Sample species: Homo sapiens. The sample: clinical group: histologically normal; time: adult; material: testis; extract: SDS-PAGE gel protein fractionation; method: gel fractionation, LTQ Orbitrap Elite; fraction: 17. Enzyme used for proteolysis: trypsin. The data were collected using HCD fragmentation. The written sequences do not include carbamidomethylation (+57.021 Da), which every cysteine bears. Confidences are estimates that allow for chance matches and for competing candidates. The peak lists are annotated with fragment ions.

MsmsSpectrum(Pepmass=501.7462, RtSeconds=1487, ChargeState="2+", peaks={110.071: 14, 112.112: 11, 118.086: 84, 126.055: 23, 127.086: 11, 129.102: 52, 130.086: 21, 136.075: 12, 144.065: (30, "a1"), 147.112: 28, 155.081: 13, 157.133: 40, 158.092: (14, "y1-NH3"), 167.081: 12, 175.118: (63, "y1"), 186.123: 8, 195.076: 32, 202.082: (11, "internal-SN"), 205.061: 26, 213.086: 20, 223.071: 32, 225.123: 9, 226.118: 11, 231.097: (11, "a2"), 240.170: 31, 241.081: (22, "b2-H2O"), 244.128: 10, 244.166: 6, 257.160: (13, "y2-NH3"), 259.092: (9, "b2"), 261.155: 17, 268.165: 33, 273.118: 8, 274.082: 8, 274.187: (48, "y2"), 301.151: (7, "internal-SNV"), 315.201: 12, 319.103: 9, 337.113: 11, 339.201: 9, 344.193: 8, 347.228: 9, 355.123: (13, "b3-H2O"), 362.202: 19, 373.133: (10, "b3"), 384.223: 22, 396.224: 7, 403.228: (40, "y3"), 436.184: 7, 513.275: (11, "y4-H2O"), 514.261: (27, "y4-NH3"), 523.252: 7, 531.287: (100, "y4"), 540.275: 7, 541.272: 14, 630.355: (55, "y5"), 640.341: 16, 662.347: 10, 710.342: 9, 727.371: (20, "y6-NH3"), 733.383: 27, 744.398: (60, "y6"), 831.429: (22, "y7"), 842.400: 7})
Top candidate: [+42.0106]-ESNVQEVR [99%]
Modified residues: acetylation on the N-terminus
Monoisotopic mass: 1001.4778 Da
Backbone bonds with an ion: 7 of 7
Stretches of unproven order: none